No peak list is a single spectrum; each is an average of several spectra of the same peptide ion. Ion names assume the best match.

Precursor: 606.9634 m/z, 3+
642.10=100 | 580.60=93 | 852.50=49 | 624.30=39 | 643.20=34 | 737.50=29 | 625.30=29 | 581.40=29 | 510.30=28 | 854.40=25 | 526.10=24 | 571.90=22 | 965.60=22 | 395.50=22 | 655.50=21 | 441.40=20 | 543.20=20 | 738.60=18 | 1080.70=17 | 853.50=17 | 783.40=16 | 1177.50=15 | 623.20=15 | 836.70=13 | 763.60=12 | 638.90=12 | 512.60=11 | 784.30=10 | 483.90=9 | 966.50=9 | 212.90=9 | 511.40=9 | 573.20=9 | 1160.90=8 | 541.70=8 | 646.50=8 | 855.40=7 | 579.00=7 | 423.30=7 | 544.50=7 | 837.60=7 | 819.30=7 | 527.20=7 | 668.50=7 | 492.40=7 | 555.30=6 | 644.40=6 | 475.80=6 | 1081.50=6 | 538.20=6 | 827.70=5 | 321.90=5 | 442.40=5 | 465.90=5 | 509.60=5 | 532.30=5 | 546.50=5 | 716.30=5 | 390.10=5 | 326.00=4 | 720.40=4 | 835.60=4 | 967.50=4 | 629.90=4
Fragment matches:
395.50: y3
510.30: y4
623.20: y5
737.50: y6
852.50: y7
965.60: y8
1080.70: y9
1177.50: y10
638.90: y11++
543.20: b5
642.10: b6
854.40: b8
541.70: b10++
655.50: b12++
763.60: b14++
492.40: y4-H2O
720.40: y6-NH3
580.60: y10-H2O++
629.90: y11-H2O++
624.30: b6-H2O
646.50: b12-H2O++
511.40: y4 isotope
643.20: b6 isotope
738.60: y6 isotope
853.50: y7 isotope
855.40: b8 isotope
966.50: y8 isotope
1081.50: y9 isotope
Plausible peptides: {"QLGDEVPDLDNLDTFK": "near certain"}
Modified residues: none; Elemental formula: C79H123N19O30; Calculated mass: 1817.8683 Da; Share of listed intensity explained: 66%; Bonds covered: 10 of 15; Order taken from the database: Q1-E5, F15-K16

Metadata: Species sampled: Schizosaccharomyces pombe. Fragmentation = CID. Expect fragment mass errors of up to 0.5 m/z.